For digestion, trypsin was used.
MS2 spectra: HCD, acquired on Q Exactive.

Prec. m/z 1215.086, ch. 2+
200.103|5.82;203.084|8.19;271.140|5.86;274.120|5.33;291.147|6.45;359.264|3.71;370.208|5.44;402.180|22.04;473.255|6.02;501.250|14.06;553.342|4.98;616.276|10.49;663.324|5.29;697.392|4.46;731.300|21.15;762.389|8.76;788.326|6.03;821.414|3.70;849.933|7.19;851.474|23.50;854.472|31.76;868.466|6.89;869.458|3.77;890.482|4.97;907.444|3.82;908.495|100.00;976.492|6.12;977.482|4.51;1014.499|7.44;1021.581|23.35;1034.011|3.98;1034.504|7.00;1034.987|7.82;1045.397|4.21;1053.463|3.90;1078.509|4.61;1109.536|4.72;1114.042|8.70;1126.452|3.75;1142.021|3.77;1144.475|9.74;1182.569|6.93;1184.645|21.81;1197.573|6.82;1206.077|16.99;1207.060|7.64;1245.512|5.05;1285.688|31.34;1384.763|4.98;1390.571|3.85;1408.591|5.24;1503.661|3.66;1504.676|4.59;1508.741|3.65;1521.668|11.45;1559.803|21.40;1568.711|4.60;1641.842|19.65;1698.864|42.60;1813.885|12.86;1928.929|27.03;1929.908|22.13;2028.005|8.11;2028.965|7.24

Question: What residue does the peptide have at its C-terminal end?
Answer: K, that is, lysine.

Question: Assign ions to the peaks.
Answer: 359.26: y3, 553.34: y5, 697.39: y7, 851.47: y9, 908.50: y10, 1021.58: y11, 1184.65: y12, 1285.69: y13, 1384.76: y14, 1641.84: y16, 821.41: y16++, 1698.86: y17, 849.93: y17++, 1813.89: y18, 907.44: y18++, 1928.93: y19, 2028.01: y20, 1014.50: y20++, 1078.51: y21++, 1114.04: y22++, 203.08: b2, 274.12: b3, 402.18: b4, 501.25: b5, 616.28: b6, 731.30: b7, 788.33: b8, 1045.40: b10, 1144.48: b11, 1245.51: b12, 1408.59: b13, 1521.67: b14, 1142.02: b23++, 890.48: y10-H2O, 1126.45: b11-H2O, 1390.57: b13-H2O, 1503.66: b14-H2O, 473.26: a5, 1206.08: precursor-H2O++, 200.10: int. AQ, 271.14: int. AAQ, 370.21: int. AAQV, 1504.68: b14-H2O 13C

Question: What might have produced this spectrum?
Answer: MAAQVDDGPC(cam)VTYIGPGGSGHLVK
Reliability: 99%

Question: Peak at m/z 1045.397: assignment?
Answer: The ion b10 gives the peak at m/z 1045.397; it corresponds to the first 10 residues (MAAQVDDGPC), charge 1+.

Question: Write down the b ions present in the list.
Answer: b2, b3, b4, b5, b6, b7, b8, b10, b11, b12, b13, b14 and b23.